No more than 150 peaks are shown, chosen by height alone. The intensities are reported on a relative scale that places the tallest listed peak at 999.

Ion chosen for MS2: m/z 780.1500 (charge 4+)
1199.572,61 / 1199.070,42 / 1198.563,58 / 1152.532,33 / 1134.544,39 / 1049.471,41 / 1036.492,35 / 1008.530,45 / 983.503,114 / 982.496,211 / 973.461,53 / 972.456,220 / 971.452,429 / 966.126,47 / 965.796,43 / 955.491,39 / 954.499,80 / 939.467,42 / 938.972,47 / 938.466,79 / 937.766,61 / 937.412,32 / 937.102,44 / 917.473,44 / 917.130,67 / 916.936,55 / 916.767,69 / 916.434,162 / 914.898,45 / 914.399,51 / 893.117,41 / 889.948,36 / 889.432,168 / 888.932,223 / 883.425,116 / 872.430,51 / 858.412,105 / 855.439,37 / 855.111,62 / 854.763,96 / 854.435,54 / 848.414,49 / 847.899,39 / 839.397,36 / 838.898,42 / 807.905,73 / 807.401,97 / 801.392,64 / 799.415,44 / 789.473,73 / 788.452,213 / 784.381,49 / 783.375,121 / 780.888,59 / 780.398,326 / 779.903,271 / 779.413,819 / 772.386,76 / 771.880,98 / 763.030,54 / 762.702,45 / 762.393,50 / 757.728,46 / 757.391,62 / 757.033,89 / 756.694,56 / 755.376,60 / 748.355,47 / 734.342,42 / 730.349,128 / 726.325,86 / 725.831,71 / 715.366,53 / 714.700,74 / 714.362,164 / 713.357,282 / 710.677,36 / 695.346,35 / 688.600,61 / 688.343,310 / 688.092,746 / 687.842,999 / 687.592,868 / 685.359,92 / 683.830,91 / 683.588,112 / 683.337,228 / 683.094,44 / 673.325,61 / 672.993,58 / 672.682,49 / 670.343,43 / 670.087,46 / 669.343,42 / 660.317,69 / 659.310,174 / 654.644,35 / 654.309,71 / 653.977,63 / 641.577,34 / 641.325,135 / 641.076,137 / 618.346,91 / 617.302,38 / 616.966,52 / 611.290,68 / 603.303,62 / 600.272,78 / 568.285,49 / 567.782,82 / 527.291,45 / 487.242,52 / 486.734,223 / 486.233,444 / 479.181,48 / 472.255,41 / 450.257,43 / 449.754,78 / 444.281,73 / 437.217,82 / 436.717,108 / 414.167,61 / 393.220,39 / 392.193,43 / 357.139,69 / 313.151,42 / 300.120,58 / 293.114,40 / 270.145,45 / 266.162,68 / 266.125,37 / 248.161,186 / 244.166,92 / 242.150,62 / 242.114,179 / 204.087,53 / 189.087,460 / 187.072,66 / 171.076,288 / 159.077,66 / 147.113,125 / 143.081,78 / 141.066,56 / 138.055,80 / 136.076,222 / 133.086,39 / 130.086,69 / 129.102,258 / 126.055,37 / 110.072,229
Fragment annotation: y24++++ 13C 687.842, y24++++ 687.592, y24++++ 13C2 688.092, y24++++ 13C3 688.343, y1-H2O 129.102, immonium H 110.072, y16++ 888.932, immonium Y 136.076, y8 788.452, y2 248.161, y16++ 13C 889.432, y1 147.113, y14++ 771.880, y15++ 807.401, y22+++ 13C 854.763, y6 618.346, y17++ 938.466, y9-H2O++ 449.754, y14++ 13C 772.386, y4 444.281, y15++ 13C 807.905, y1-NH3 130.086, y5++ 266.162, y22+++ 854.435, y17++ 13C 938.972, b5-H2O++ 270.145, y10++ 527.291, y9-H2O++ 13C 450.257, y17++ 13C2 939.467
Peptide candidates: {"[+42.0106]-LSKADYEKHKVYAC[+57.0215]EVTHQGLSSPVTK": "high"}
Intensity explained: 34%
Bonds covered: 13 of 26
Order taken from the database: L1-K3, A4-D5, Y6-K10, C14-T17, H18-Q19, G20-L21, P24-V25

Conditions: Taxonomy: Homo sapiens. Sample details: material: urine; clinical group: healthy; extract: protein fraction (ultrafiltration retentate, digested); fraction: fraction 7-9; method: LC-MS/MS, Q Exactive. Dissociation method: HCD.